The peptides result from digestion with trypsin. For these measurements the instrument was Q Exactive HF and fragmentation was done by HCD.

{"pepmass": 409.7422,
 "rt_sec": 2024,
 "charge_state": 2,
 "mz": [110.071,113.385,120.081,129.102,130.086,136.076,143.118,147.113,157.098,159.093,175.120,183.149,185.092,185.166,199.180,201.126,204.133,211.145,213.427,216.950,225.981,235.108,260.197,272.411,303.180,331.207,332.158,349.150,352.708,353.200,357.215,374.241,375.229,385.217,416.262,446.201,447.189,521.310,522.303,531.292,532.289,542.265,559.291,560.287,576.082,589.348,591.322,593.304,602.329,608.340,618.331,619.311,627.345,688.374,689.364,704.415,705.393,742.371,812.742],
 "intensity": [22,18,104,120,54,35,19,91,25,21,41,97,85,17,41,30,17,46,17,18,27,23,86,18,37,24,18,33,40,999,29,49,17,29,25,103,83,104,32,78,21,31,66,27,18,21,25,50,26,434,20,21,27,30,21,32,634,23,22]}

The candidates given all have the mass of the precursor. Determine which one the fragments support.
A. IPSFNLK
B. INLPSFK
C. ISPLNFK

(A)
b and y ions matched to peaks: 9 for A, 3 for B and 5 for C.

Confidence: secure, 99%
Peak annotations: 120.081 is imm F, 129.102 is y1-H2O, 130.086 is y1-NH3, 147.113 is y1, 157.098 is int. PS-CO, 183.149 is a2, 185.092 is int. PS, 211.145 is b2, 235.108 is int. SF, 260.197 is y2, 332.158 is int. PSF, 349.150 is int. SFN, 353.200 is y6²⁺, 357.215 is y3-NH3, 374.241 is y3, 446.201 is int. PSFN, 521.310 is y4, 531.292 is a5, 542.265 is b5-NH3, 559.291 is b5, 608.340 is y5, 705.393 is y6